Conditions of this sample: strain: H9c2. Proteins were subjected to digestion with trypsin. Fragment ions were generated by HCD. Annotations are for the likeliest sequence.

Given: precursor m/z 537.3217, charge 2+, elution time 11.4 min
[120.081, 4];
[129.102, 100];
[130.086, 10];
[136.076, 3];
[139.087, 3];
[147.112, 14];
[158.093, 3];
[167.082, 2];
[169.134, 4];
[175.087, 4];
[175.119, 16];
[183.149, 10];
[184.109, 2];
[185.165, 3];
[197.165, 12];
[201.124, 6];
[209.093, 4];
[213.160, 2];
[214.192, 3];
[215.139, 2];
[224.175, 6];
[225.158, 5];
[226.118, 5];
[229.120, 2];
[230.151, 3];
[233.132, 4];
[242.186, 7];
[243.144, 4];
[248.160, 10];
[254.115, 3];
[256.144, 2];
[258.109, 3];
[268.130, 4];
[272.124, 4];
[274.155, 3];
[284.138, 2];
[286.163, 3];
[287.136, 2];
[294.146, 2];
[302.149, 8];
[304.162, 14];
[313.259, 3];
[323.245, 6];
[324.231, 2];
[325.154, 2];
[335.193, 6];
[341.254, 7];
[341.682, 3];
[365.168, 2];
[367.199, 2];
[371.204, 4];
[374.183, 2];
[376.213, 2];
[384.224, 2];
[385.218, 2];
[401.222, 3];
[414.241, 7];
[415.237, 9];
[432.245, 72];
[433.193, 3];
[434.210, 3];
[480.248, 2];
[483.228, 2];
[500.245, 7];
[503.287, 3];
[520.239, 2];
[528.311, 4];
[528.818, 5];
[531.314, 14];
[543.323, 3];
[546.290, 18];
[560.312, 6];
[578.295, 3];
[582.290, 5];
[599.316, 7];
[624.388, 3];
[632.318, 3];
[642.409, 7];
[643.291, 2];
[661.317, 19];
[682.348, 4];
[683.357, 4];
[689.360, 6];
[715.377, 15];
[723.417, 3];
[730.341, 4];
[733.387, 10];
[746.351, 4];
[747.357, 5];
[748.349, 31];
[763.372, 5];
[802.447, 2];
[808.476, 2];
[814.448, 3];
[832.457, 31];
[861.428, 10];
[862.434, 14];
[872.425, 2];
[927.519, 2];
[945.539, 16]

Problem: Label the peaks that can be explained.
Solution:
y1 +K 147.112
y2 +T 248.160
y3 +S 335.193
y4 +P 432.245
y5 +V 531.314
y6 +W[Oxidation] 733.387
y6++ 367.199
y7 +V 832.457
y8 +L 945.539
b2 +KL 242.186
b3 +V 341.254
b4 +W[Oxidation] 543.323
b8 927.519
y1-H2O 129.102
y1-NH3 130.086
y2-H2O 230.151
y6-H2O 715.377
y7-H2O 814.448
b2-H2O 224.175
b2-NH3 225.158
b3-H2O 323.245
b3-NH3 324.231
b5-H2O 624.388
b7-H2O 808.476
a2 214.192
a3 313.259
prec-H2O++ 528.311

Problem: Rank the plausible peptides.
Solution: KLVW[Oxidation]VPSTK 90%